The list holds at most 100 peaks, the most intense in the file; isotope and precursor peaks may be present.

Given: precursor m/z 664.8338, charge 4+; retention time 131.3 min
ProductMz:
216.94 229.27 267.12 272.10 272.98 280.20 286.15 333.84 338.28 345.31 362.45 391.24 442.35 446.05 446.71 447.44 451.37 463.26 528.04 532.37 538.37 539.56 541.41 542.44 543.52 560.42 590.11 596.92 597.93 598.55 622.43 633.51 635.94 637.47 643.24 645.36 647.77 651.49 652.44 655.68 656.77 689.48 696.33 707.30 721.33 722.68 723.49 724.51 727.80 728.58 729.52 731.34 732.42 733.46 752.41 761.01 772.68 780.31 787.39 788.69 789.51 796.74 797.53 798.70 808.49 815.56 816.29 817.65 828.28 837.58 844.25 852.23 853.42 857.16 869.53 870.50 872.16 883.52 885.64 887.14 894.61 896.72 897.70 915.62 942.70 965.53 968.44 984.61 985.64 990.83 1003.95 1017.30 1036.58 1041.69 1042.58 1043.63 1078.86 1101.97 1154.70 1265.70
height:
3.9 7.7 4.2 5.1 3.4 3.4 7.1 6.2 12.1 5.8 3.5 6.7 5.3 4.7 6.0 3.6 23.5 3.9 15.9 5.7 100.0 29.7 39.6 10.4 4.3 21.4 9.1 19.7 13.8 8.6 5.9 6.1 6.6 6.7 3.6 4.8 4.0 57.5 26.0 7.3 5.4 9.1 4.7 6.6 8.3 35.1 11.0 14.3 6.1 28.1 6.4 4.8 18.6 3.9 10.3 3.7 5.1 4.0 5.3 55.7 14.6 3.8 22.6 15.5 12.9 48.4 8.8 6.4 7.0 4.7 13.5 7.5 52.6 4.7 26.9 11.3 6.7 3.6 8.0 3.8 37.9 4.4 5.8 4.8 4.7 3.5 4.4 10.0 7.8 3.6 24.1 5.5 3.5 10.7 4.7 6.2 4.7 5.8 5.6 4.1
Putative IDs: none found

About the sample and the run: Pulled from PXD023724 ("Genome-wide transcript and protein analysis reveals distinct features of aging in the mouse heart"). Organism: Mus musculus. Experimental condition: strain: Diversity Outbred; material: heart; mixed in run: 10 mice of ages 6, 12 and 18 months, both sexes. The proteins had been digested by trypsin. Run on Orbitrap Fusion, fragmented with CID. Fragment m/z values are accurate only to about 0.5.